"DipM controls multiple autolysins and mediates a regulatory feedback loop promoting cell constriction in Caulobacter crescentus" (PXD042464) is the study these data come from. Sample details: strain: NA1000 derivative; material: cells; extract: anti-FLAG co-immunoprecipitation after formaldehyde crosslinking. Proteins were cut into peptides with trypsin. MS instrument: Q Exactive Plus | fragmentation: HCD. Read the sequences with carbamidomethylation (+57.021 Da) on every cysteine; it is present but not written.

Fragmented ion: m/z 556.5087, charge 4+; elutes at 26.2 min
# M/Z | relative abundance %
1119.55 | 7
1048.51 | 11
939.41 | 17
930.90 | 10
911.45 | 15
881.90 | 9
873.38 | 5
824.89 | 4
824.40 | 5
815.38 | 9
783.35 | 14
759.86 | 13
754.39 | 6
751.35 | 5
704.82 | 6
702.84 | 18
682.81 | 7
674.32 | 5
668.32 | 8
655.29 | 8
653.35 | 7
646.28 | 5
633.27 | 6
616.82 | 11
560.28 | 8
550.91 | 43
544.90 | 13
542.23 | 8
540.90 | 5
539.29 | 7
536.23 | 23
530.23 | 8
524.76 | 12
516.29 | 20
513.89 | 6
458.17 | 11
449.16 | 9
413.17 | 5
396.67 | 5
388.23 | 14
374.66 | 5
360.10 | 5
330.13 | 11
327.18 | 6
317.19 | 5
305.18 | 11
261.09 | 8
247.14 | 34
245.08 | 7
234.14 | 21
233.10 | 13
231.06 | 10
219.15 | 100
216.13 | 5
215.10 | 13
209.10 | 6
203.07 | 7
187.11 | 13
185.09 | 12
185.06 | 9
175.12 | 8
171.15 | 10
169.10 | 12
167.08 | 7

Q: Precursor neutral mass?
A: 2222.006 Da. Working: subtract the proton mass 1.00728 from the m/z, then multiply by 4.

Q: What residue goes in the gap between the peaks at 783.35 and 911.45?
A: Delta = 128.10; match: lysine (K) (residue mass 128.09).

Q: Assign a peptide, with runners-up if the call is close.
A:
* FVVDDENGDLAHKDESFASK: confident

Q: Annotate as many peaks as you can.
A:
- y2+ +SK, 234.14
- y3+ +A, 305.18
- y6+ +ESF, 668.32
- y7+ +D, 783.35
- y8+ +K, 911.45
- y9+ +H, 1048.51
- y9++, 524.76
- y10+ +A, 1119.55
- y10++, 560.28
- y11++ +L, 616.82
- y12++ +D, 674.32
- y13++ +G, 702.84
- y14++ +N, 759.86
- y16++ +DE, 881.90
- y17++ +D, 939.41
- b2+ +FV, 247.14
- y2-H2O+, 216.13
- y14-NH3++, 751.35
- y15-H2O++, 815.38
- y16-NH3++, 873.38
- y17-NH3++, 930.90
- a2+, 219.15
- int(VD-CO), 187.11
- int(DD-CO), 203.07
- int(AH), 209.10
- int(VD), 215.10
- int(DD), 231.06
- int(DE), 245.08
- int(VDD), 330.13
- int(DDE), 360.10